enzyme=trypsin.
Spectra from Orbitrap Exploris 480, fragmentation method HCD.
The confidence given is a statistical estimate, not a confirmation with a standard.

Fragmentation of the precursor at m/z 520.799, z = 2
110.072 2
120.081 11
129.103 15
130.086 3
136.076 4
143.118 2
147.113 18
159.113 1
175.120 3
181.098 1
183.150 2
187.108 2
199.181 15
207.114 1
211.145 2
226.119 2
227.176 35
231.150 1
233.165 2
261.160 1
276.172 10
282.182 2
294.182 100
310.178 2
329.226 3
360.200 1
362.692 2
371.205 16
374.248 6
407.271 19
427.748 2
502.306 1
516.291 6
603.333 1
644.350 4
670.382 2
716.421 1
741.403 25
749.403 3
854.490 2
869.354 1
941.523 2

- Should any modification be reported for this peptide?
  No, none.

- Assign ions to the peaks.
  175.120 = y(1); 360.200 = y(3); 516.291 = y(5); 644.350 = y(6); 741.403 = y(7); 371.205 = y(7)++; 854.490 = y(8); 427.748 = y(8)++; 941.523 = y(9); 187.108 = b(2); 362.692 = y(7)-NH3++; 282.182 = b(3)-H2O; 159.113 = a(2)

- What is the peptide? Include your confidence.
  VSLPQGVGQR
Probability: 0.99

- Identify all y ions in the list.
  y1, y3, y5, y6, y7, y8 and y9.